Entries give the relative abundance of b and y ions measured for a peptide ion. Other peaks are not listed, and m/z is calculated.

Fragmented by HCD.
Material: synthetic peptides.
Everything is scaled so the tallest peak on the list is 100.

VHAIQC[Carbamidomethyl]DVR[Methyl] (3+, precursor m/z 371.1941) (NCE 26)
189.135	26	y1
237.135	34	b2
275.161	8	b5++
282.134	6	y4++
288.203	100	y2
308.172	74	b3
403.230	59	y3
421.256	46	b4
549.314	21	b5
563.261	49	y4
691.319	1	y5

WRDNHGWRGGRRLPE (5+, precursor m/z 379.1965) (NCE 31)
148.060	9	y1
245.113	30	y2
343.188	7	b2
392.725	16	y7++
395.220	100	y10+++
440.906	33	y11+++
458.215	34	b3
478.920	9	y12+++
517.263	7	y13+++
572.258	14	b4
592.326	7	y10++

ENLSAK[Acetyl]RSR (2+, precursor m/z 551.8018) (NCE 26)
175.119	15	y1
244.093	25	b2
262.151	7	y2
330.201	2	y5++
357.177	8	b3
373.717	6	y6++
430.259	11	y7++
487.281	100	y8++
588.358	2	y4
659.395	3	y5
746.427	6	y6
841.453	6	b7
928.485	9	b8

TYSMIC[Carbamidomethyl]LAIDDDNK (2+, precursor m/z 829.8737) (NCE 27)
147.113	4	y1
261.156	10	y2
265.118	35	b2
352.150	35	b3
376.183	7	y3
483.191	13	b4
491.210	16	y4
532.240	2	y9++
588.782	4	y10++
596.275	9	b5
606.237	34	y5
719.321	33	y6
756.305	2	b6
790.358	53	y7
869.390	2	b7
903.442	35	y8
940.427	4	b8
1053.511	4	b9
1063.472	100	y9
1176.557	48	y10
1307.597	20	y11
1394.629	55	y12

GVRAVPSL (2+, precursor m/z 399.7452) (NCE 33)
132.102	27	y1
157.097	10	b2
219.134	10	y2
242.156	2	b5++
290.682	12	b6++
313.198	13	b3
316.187	22	y3
384.235	29	b4
483.304	100	b5
580.357	1	b6
642.393	2	y6
667.389	33	b7

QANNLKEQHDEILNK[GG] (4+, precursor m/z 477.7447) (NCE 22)
188.103	5	y2++
200.103	3	b2
244.645	10	y3++
261.156	53	y1
355.181	5	b9+++
375.199	63	y2
393.523	4	b10+++
436.537	9	b11+++
456.569	2	y10+++
463.738	100	b8++
474.232	14	b12+++
488.283	14	y3
494.263	6	y11+++
532.268	9	b9++
541.273	3	b5
549.941	22	b14+++
570.292	13	y13+++
593.971	17	y14+++
601.367	3	y4
654.302	18	b11++
710.844	29	b12++
767.386	16	b13++
824.408	5	b14++

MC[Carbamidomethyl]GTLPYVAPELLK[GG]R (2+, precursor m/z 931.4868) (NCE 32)
175.119	4	y1
292.078	10	b2
349.100	5	b3
450.148	8	b4
530.341	2	y3
563.232	2	b5
643.425	3	y4
650.375	2	y10++
869.520	25	y6
940.557	26	y7
1039.626	11	y8
1202.689	6	y9
1299.742	100	y10
1412.826	6	y11
1570.895	3	y13

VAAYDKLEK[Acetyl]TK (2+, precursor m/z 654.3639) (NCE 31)
147.113	15	y1
171.113	76	b2
242.150	50	b3
248.160	20	y2
394.747	9	y6++
405.213	3	b4
418.266	25	y3
452.261	12	y7++
520.240	6	b5
533.793	49	y8++
547.309	30	y4
569.311	95	y9++
604.830	100	y10++
648.335	3	b6
660.393	49	y5
761.419	8	b7
788.488	37	y6
890.462	14	b8
903.515	63	y7
1060.567	5	b9
1066.578	40	y8
1137.615	45	y9
1161.615	3	b10
1208.652	10	y10